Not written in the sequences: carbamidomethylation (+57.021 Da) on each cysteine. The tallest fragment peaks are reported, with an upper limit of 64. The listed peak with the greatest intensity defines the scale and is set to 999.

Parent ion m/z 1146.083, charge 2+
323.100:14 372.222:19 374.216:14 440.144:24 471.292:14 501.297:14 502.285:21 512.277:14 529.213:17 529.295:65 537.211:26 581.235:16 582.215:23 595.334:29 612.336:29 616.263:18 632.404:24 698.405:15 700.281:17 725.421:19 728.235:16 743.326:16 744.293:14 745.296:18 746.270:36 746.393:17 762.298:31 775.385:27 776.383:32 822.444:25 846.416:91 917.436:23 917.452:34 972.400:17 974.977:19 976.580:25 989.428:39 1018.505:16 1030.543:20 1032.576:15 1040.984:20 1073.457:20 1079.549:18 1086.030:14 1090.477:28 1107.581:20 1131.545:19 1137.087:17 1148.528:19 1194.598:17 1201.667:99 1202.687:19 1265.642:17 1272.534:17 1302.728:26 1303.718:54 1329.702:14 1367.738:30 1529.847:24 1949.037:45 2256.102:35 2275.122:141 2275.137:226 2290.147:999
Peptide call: DNNPSAYNLTPEITESTLLAK, probability 60%
Neutral mass: 2290.151 Da
Labelled peaks:
| m/z | ion |
|---|---|
| 632.40 | y6 |
| 1201.67 | y11 |
| 1302.73 | y12 |
| 1529.85 | y14 |
| 762.30 | b7 |
| 989.43 | b9 |
| 1090.48 | b10 |
| 1079.55 | y20-H2O(2+) |
| 581.24 | b6-H2O |
| 582.22 | b6-NH3 |
| 744.29 | b7-H2O |
| 972.40 | b9-NH3 |
| 1073.46 | b10-NH3 |
| 1137.09 | precursor-H2O(2+) |
Probably co-isolated: ITSQVTLNGNAYIAASGCVPQK (2+), giving y3 372.22, y4 471.29, b5 529.30, y8 846.42, y9 917.45

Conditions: Taxonomy: Chryseobacterium nematophagum. The sample: material: culture supernatant (secreted proteins); genotype: wild type; time: overnight culture; extract: TCA precipitation. Cleaved with trypsin. Data were collected on timsTOF HT.